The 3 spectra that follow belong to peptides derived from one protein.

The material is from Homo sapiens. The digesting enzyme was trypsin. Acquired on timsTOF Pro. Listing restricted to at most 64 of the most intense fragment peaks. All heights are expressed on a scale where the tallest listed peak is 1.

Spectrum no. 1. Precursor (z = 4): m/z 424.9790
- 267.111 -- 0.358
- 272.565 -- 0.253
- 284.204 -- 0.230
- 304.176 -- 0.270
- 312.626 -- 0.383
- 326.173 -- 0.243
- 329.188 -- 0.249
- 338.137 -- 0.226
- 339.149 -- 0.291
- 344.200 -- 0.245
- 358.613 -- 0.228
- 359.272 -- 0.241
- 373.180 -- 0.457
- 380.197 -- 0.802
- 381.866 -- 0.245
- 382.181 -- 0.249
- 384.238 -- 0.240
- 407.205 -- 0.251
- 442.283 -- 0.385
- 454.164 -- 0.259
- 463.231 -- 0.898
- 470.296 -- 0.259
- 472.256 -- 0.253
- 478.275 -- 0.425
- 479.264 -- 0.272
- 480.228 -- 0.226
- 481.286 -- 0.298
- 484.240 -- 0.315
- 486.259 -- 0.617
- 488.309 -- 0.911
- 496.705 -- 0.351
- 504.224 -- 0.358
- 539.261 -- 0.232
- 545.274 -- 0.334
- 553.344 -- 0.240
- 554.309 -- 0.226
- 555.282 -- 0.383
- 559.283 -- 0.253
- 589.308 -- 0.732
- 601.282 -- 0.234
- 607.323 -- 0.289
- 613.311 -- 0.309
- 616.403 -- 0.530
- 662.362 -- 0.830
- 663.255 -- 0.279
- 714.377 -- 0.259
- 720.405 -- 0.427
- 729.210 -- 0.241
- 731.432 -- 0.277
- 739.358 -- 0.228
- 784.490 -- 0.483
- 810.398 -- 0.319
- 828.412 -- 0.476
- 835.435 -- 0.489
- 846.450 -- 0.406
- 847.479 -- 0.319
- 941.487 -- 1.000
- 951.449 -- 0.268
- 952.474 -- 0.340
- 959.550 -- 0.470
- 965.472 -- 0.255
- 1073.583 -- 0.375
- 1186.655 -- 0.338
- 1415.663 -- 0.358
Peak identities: 359.272 (y3) | 470.296 (y4-H2O) | 488.309 (y4) | 616.403 (y5) | 662.362 (y11²⁺) | 731.432 (y6) | 846.450 (y7) | 959.550 (y8) | 1073.583 (y9) | 1186.655 (y10)
Peptide: MIEHLNLDDKELVK
How sure: very strong

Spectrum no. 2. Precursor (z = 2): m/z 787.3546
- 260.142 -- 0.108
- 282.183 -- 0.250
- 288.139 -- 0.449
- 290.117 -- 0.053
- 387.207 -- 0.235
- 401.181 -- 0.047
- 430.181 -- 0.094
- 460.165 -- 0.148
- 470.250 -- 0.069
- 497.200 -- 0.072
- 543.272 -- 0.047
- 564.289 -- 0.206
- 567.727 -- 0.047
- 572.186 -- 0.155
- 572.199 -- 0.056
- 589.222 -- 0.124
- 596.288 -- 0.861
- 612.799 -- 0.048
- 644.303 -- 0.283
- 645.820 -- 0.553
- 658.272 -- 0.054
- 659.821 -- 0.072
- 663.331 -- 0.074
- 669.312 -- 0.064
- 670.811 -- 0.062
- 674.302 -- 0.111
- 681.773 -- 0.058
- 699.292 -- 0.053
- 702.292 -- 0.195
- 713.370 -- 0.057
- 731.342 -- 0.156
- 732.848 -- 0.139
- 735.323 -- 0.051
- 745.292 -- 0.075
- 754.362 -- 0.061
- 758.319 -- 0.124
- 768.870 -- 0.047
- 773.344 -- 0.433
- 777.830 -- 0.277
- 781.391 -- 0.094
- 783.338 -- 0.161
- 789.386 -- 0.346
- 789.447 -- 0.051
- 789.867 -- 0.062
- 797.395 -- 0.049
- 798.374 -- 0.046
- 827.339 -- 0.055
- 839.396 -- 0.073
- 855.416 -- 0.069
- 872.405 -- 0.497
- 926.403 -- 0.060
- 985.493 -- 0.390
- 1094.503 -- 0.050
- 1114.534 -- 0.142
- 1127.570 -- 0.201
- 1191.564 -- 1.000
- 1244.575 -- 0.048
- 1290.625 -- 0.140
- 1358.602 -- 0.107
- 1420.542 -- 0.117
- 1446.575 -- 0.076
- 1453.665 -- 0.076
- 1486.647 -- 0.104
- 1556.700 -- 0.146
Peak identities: 460.165 (b4) | 470.250 (y3) | 572.186 (b5-NH3) | 644.303 (y4) | 674.302 (a6) | 702.292 (b6) | 773.344 (y5) | 872.405 (y6) | 985.493 (y7) | 1114.534 (y8) | 1358.602 (y10)
Peptide: NTDEEIVEC[Propionamide]WHK
How sure: very strong

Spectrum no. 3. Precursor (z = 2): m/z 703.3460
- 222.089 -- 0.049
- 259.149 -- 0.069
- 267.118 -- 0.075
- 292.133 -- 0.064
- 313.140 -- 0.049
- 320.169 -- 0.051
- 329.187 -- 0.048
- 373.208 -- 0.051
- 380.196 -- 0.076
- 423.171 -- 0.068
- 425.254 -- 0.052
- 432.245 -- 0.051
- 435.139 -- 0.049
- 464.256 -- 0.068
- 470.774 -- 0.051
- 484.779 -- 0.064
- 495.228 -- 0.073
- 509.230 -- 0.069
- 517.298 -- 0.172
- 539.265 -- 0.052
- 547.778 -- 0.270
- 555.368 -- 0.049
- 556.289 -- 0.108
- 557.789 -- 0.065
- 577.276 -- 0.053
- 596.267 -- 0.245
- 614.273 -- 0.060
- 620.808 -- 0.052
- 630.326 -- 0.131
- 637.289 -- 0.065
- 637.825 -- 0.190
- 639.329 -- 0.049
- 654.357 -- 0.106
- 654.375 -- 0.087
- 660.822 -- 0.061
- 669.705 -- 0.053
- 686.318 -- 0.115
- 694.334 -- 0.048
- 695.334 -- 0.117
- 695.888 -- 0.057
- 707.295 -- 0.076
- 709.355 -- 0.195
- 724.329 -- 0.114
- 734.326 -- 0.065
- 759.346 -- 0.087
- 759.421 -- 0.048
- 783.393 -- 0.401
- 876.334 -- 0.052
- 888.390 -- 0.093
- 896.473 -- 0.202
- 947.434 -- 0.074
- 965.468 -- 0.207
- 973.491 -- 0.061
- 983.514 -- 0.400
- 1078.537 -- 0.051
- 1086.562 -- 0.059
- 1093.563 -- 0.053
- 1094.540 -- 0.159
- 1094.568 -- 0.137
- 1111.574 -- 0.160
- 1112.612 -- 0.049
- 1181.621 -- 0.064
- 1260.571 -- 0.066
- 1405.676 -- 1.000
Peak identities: 267.118 (a2) | 423.171 (b3) | 517.298 (y4) | 547.778 (y9-NH3²⁺) | 556.289 (y9²⁺) | 637.825 (y10²⁺) | 654.357 (y5) | 694.334 (parent-H2O²⁺) | 734.326 (b6-H2O) | 783.393 (y6) | 896.473 (y7) | 983.514 (y8) | 1093.563 (y9-H2O) | 1094.540 (y9-NH3) | 1111.574 (y9) | 1405.676 (parent)
Peptide: MYQSLEHELQK
How sure: very strong

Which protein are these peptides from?
Nesprin-1 (SYNE1, Q8NF91).